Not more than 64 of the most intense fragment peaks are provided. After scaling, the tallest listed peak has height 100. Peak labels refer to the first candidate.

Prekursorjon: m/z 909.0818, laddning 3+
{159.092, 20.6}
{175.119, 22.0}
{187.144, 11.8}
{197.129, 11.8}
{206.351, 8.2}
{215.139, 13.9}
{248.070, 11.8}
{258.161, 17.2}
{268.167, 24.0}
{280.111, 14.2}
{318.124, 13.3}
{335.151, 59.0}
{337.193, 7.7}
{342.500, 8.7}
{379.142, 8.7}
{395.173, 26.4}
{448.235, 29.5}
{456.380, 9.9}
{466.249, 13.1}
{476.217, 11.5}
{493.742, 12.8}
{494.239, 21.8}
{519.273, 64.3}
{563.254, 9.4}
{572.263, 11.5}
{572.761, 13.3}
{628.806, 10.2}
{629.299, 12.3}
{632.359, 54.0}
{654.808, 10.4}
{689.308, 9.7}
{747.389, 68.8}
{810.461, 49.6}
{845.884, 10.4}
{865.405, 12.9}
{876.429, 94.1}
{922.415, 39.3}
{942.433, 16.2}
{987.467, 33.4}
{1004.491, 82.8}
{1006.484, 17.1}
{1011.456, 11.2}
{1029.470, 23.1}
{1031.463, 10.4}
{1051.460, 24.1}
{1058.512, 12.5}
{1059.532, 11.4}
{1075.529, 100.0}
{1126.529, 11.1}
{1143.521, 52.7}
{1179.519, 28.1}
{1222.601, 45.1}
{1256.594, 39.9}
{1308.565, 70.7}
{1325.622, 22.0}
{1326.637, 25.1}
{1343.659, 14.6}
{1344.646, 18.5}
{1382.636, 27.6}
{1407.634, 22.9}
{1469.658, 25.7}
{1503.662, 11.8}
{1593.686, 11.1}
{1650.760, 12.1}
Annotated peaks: [(175.12, "y1 +R"), (335.15, "y2 +C[Carbamidomethyl]"), (448.24, "y3 +I"), (519.27, "y4 +A"), (632.36, "y5 +I"), (747.39, "y6 +D"), (876.43, "y7 +E"), (1004.49, "y8 +Q"), (1075.53, "y9 +A"), (1222.60, "y10 +F"), (1382.64, "y11 +C[Carbamidomethyl]"), (1469.66, "y12 +S"), (215.14, "b2 +LT"), (942.43, "b9"), (1029.47, "b10 +S"), (1143.52, "b11 +N"), (572.26, "b11^2"), (1256.59, "b12 +L"), (628.81, "b12^2"), (1343.66, "b13 +S"), (1503.66, "b14 +C[Carbamidomethyl]"), (1650.76, "b15 +F"), (318.12, "y2-NH3"), (987.47, "y8-NH3"), (493.74, "y8-H2O^2"), (494.24, "y8-NH3^2"), (1058.51, "y9-NH3"), (197.13, "b2-H2O"), (268.17, "b3-H2O"), (1011.46, "b10-H2O"), (563.25, "b11-H2O^2"), (1325.62, "b13-H2O"), (187.14, "a2"), (248.07, "SC[Carbamidomethyl] internal"), (379.14, "C[Carbamidomethyl]FA internal"), (476.22, "FAQE internal"), (572.76, "b11^2+i"), (1326.64, "b13-H2O+i")]
Best candidate: LTAMATHSESNLSC[Carbamidomethyl]FAQEDIAIC[Carbamidomethyl]R - 99%
PTMs: carbamidomethylation on C14 and carbamidomethylation on C23; Error: -2.6 ppm; Explained intensity: 70%; Backbone bonds with an ion: 16 of 23; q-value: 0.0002; Protein match: Protein 4.2 (EPB42, P16452); Position in protein: 564-587

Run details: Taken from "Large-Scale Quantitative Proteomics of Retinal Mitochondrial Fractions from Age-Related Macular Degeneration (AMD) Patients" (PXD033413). Material from Homo sapiens was analysed. Conditions of this sample: material: retinal pigment epithelium, organelle-enriched fraction; clinical group: early AMD (Minnesota Grading System stage 2). Proteolysis: trypsin. Spectra were acquired on Orbitrap Fusion Lumos.